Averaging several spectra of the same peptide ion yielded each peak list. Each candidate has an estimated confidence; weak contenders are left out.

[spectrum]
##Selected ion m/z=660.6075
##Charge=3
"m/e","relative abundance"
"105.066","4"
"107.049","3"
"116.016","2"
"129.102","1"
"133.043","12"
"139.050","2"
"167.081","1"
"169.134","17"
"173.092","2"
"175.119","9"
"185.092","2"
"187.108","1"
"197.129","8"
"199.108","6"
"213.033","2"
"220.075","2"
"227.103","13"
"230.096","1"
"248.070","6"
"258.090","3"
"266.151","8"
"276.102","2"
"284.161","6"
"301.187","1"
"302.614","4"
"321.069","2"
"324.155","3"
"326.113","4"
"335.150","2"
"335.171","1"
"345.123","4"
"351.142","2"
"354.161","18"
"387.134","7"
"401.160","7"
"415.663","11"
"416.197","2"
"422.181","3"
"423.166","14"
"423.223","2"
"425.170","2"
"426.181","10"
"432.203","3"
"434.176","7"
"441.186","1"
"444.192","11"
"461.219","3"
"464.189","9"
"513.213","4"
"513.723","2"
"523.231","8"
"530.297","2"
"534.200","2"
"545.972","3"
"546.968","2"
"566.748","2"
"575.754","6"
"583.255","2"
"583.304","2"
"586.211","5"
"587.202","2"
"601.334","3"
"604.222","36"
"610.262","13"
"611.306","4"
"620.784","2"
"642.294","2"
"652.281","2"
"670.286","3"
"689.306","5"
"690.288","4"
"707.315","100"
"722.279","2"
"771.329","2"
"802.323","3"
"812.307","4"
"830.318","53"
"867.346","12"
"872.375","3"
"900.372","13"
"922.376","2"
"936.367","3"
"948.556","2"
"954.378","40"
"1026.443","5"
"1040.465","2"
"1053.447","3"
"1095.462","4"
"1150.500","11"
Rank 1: C(cam)PSVC(cam)PEPVSC(cam)PSTSC(cam)R, probability 98%
Chemical formula: C77H126N24O29S4
Theoretical neutral mass: 1978.8005 Da
Share of listed intensity explained: 78%
Residues whose order the peaks leave open: C1-P2, P6-E7
Peak assignments: 707.315 y6, 830.318 b7, 954.378 y8, 604.222 b5, 354.161 y6(2+), 169.134 int PV-28, 610.262 y5, 227.103 int PE, 867.346 y7, 133.043 a1, 1150.500 y10, 444.192 b4, 426.181 b4-18, 175.119 y1, 266.151 int PSV-18, 523.231 y4, 197.129 int PV, 434.176 y7(2+), 387.134 int C(cam)PE, 575.754 y10(2+), 248.070 int SC(cam), 199.108 int PE-28, 284.161 int PSV, 586.211 b5-18, 1026.443 b9, 689.306 y6-18, 812.307 b7-18, 345.123 b3, 690.288 y6-17, 1095.462 b10-18, 324.155 int PEP, 422.181 y3, 1053.447 y9, 258.090 b2, 670.286 int PSVC(cam)PE, 936.367 y8-18, 802.323 a7, 566.748 y10-18(2+), 416.197 a4, 185.092 int PS, 335.150 y2, 220.075 int SC(cam)-28, 423.223 int PEPV, 425.170 y7-18(2+), 187.108 int SV, 230.096 a2, 167.081 int PS-18

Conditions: Sample origin: Homo sapiens. The fragmentation method was HCD.